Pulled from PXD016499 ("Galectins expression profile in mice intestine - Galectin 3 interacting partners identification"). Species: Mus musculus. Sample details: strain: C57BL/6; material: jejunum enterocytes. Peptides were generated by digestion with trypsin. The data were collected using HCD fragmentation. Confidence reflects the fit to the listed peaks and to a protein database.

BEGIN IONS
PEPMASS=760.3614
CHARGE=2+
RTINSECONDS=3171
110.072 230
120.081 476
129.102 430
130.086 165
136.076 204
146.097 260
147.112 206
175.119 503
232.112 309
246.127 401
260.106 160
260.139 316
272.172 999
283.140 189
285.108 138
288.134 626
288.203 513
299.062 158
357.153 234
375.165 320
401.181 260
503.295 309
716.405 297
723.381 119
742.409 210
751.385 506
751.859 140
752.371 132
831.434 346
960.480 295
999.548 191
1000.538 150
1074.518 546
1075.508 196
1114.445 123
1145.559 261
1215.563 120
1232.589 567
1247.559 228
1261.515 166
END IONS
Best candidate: [Delta:H(2)C(2)]-FNSANEDNVTQVR
Probability: 75%
Neutral mass: 1518.708 Da
Matched peaks:
120.081  F immonium
146.097  a1
175.119  y1
260.139  a2
288.134  b2
357.153  b3-H2O
375.165  b3
503.295  y4
716.405  y6
831.434  y7
960.480  y8
1074.518  y9
1145.559  y10
1215.563  y11-NH3
1232.589  y11